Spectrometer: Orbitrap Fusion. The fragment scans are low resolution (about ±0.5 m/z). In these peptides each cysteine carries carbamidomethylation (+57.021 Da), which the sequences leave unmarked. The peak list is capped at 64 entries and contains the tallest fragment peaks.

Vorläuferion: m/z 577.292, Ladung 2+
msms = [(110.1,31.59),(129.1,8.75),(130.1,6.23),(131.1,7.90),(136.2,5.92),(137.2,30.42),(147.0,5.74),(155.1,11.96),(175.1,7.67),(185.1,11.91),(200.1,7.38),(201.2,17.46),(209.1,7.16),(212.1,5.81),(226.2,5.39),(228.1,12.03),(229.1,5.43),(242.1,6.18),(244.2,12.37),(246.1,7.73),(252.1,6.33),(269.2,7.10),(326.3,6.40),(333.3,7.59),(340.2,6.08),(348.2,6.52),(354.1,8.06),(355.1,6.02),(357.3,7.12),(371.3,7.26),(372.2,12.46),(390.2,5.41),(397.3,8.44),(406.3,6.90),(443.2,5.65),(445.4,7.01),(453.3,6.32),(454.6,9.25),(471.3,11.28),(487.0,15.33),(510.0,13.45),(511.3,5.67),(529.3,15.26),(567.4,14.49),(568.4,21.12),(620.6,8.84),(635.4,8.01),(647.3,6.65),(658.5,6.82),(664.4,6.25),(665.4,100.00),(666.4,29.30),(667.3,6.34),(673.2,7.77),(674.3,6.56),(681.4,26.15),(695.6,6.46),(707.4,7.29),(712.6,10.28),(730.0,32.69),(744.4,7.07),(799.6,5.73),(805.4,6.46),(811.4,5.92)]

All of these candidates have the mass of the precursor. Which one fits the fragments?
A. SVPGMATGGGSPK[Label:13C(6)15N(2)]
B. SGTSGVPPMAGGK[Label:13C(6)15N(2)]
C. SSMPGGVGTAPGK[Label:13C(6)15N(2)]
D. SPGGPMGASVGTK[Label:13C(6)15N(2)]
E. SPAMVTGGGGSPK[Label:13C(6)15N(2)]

SGTSGVPPMAGGK[Label:13C(6)15N(2)], option B.

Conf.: near certain, 99%
Peaks accounted for: y1-H2O (137.2), y1 (155.1), y2 (212.1), b3-H2O (228.1), b3 (246.1), y3-NH3 (252.1), y3 (269.2), y4 (340.2), b5-H2O (372.2), b5 (390.2), y5-H2O (453.3), y5 (471.3), y7 (665.4), y7 iso1 (666.4)